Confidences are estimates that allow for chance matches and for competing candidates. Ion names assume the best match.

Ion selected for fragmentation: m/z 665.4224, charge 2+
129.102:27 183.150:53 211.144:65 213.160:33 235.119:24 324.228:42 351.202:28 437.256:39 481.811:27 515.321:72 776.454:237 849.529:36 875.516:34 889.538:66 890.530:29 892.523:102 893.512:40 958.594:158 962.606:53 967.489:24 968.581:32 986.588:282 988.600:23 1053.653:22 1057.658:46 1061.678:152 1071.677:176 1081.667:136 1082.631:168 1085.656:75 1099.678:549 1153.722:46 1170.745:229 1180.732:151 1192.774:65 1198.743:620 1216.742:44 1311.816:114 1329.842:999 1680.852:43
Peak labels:
int(PI-CO)	183.150
int(PI)	211.144
y2-H2O	213.160
b2	235.119
int(PIL)	324.228
b8(2+)	437.256
b7	776.454
a9	958.594
b9-H2O	968.581
b9	986.588
a10	1071.677
b10-H2O	1081.667
b10	1099.678
a11	1170.745
b11-H2O	1180.732
y11	1192.774
b11	1198.743
parent	1329.842
First choice: HPRISGKPILVL (confidence 0.99)
Elemental formula: C62H108N18O14
Calculated monoisotopic mass: 1328.8292 Da
Error: +0.8 ppm
Backbone bonds with an ion: 7 of 11
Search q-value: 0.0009
Stretches of unproven order: R3-K7

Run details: The sample originates from Homo sapiens. Protease digestion: not performed. Spectra were acquired on Q Exactive.